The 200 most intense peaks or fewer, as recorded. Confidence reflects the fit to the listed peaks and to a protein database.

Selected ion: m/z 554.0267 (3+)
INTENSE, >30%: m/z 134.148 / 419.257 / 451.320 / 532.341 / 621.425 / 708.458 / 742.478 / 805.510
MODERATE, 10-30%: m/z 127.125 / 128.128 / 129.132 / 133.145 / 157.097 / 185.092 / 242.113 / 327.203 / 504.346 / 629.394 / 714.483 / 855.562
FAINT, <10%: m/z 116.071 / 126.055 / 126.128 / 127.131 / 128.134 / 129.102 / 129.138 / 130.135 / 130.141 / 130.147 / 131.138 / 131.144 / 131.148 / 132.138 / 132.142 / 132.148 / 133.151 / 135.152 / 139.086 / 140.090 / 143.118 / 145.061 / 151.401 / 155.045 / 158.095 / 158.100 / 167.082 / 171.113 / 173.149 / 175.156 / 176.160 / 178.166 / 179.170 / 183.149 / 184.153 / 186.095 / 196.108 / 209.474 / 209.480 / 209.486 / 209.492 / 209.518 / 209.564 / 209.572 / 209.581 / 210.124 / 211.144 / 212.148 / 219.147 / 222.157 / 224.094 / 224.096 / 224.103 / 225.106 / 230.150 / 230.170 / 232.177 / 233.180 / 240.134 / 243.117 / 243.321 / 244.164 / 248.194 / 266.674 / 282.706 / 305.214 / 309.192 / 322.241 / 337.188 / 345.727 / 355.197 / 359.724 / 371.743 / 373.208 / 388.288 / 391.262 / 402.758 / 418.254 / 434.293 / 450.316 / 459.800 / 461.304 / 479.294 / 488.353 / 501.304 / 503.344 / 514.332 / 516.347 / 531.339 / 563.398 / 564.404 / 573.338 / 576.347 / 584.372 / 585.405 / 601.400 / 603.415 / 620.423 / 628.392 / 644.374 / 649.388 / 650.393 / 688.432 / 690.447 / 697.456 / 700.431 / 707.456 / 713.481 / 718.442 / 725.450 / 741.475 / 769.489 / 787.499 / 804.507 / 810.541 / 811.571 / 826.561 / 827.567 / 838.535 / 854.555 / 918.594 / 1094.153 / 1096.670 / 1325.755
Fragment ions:
* 451.320 = y1 +K[TMTpro]
* 564.404 = y2 +I
* 282.706 = y2++
* 621.425 = y3 +G
* 708.458 = y4 +S
* 805.510 = y5 +P
* 918.594 = y6 +I
* 459.800 = y6++
* 516.347 = y7++ +I
* 419.257 = b1 +[TMTpro]-N
* 532.341 = b2 +L
* 629.394 = b3 +P
* 742.478 = b4 +I
* 855.562 = b5 +I
* 1096.670 = b8 +PSG
* 434.293 = y1-NH3
* 603.415 = y3-H2O
* 690.447 = y4-H2O
* 345.727 = y4-H2O++
* 787.499 = y5-H2O
* 514.332 = b2-H2O
* 725.450 = b4-NH3
* 838.535 = b5-NH3
* 391.262 = a1
* 504.346 = a2
* 601.400 = a3
* 714.483 = a4
* 827.567 = a5
* 143.118 = int(GI-CO)
* 145.061 = int(SG)
* 157.097 = int(PS-CO)
* 167.082 = int(PS-H2O)
* 171.113 = int(GI)
* 183.149 = int(LP-CO)
* 185.092 = int(PS)
* 211.144 = int(LP)
* 224.103 = int(PSG-H2O)
* 242.113 = int(PSG)
* 355.197 = int(IPSG)
* 305.214 = tag ion
* 126.128 = reporter
* 127.125 = reporter
* 127.131 = reporter
* 128.128 = reporter
* 128.134 = reporter
* 129.132 = reporter
* 129.138 = reporter
* 130.135 = reporter
* 130.141 = reporter
* 130.147 = reporter
* 131.138 = reporter
* 131.144 = reporter
* 131.148 = reporter
* 132.138 = reporter
* 132.142 = reporter
* 132.148 = reporter
* 133.145 = reporter
* 133.151 = reporter
* 134.148 = reporter
* 135.152 = reporter
* 158.100 = int(PS-CO) M+1
* 184.153 = int(LP-CO) M+1
* 186.095 = int(PS) M+1
* 212.148 = int(LP) M+1
* 225.106 = int(PSG-H2O) M+1
* 243.117 = int(PSG) M+1
Sequences that fit:
  [TMTpro]-NLPIIPSGIK[TMTpro]	0.99
Calculated monoisotopic mass: 1659.0580 Da; Mass error: +0.1 ppm; Source protein: Lumican (LUM, A0A9F2WFY0); Residues: 65-74; Protein's organism: Python bivittatus

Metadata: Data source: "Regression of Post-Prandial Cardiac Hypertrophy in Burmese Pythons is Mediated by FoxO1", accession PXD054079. Derived from Python bivittatus. Sample details: material: heart ventricle tissue; mixed: pooled feeding timepoints (TMT multiplex). Protease: trypsin. MS/MS acquired on Q Exactive HF-X. Processing: isotope clusters collapsed and converted to charge 1; other peaks left as measured.